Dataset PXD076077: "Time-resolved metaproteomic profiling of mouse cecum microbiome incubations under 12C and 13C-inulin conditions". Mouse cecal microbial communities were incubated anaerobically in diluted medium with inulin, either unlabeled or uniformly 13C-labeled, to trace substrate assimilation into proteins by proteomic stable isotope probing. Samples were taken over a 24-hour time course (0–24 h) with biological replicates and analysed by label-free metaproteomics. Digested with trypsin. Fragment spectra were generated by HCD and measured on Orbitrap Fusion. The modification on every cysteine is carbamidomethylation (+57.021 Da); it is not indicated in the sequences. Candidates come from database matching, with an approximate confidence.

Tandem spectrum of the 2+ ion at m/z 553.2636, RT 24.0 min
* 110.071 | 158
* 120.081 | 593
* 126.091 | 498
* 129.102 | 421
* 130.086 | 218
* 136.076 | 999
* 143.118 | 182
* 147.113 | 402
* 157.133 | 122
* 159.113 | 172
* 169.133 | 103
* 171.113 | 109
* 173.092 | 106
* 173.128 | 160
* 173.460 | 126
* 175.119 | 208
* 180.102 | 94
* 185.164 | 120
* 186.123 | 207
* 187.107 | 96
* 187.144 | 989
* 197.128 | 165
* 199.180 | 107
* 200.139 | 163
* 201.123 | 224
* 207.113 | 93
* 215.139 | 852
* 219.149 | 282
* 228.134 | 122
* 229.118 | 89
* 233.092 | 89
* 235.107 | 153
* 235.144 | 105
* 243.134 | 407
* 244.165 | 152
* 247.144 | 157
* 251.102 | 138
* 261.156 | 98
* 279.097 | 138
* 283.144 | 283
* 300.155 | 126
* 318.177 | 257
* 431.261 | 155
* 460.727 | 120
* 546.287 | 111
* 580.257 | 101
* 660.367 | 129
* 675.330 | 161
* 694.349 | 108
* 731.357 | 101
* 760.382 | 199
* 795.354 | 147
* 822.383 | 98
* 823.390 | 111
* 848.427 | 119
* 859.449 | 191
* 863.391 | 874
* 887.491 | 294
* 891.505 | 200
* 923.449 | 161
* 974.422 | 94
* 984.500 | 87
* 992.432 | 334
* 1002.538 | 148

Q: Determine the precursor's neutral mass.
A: 1104.513 Da [(m/z − 1.00728) × 2].

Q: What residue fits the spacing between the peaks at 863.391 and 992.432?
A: A difference of 129.041 is observed; it matches glutamate (E), residue mass 129.043.

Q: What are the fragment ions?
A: y1-H2O at 129.102; y1-NH3 at 130.086; y1 at 147.113; y2-H2O at 186.123; y2-NH3 at 187.107; a2 at 215.139; int. IGG at 228.134; b2 at 243.134; y3 at 261.156; b3 at 300.155; y4 at 318.177; y5 at 431.261; y6 at 546.287; y7 at 675.330; y9 at 863.391; y10-H2O at 974.422; y10 at 992.432

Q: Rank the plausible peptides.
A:
  IEGMEDIGGGK (near certain, 99%)

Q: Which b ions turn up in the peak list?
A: b2 and b3.

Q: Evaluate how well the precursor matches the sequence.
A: A theoretical m/z of 553.2633 puts the error at +0.5 ppm.

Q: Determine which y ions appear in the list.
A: y1, y3, y4, y5, y6, y7, y9 and y10.